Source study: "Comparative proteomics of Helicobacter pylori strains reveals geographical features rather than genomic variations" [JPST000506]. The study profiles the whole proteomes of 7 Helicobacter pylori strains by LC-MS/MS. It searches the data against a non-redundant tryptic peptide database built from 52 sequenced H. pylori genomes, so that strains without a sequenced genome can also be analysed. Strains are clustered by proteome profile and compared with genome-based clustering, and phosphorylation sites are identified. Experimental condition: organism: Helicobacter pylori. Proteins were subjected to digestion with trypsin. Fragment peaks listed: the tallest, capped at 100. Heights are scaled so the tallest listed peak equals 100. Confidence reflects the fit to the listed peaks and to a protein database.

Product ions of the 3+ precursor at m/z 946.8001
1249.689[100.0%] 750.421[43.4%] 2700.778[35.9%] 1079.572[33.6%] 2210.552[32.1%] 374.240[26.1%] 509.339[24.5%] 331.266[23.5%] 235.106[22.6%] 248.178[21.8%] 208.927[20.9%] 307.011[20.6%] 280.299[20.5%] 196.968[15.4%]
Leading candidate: VGTM[+15.9949]GNLSDMFTYGVGIDTLYNVINK
ID confidence: speculative
Other possibilities: VGTMGNLSDM[+15.9949]FTYGVGIDTLYNVINK [speculative]
The fragments leave the site open.
Measured neutral mass: 2837.378 Da
Ions assigned (top candidate):
374.240  y3
750.421  y6
1079.572  y9
1249.689  y11